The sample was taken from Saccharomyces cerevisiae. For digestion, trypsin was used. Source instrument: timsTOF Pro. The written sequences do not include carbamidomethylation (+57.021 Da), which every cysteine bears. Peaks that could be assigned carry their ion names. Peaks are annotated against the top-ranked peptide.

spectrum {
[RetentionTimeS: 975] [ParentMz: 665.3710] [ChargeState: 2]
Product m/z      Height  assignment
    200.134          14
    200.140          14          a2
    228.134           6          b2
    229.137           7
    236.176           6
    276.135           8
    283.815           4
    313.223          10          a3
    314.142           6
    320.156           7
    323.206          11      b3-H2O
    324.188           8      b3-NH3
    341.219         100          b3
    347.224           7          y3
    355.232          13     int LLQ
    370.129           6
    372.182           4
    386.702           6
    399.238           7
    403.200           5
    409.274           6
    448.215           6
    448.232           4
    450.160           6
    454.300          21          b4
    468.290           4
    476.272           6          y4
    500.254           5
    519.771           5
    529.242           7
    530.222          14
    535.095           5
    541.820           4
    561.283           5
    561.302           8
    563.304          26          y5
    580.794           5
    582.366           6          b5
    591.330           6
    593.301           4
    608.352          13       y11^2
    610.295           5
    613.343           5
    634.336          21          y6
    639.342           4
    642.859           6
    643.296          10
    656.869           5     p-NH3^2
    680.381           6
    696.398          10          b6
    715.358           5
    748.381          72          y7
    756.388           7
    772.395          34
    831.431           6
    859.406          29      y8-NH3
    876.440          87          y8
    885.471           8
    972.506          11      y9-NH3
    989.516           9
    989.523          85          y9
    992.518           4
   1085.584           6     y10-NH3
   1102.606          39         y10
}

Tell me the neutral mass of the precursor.
By the relation M = (m/z − 1.00728) × 2, M is 1328.727 Da.

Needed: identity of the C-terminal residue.
Lysine (K).

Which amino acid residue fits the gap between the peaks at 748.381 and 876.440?
A difference of 128.059 is observed; it matches glutamine (Q), residue mass 128.059.

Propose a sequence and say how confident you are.
NLLLQNASEISK (99%)

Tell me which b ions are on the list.
b2, b3, b4, b5 and b6.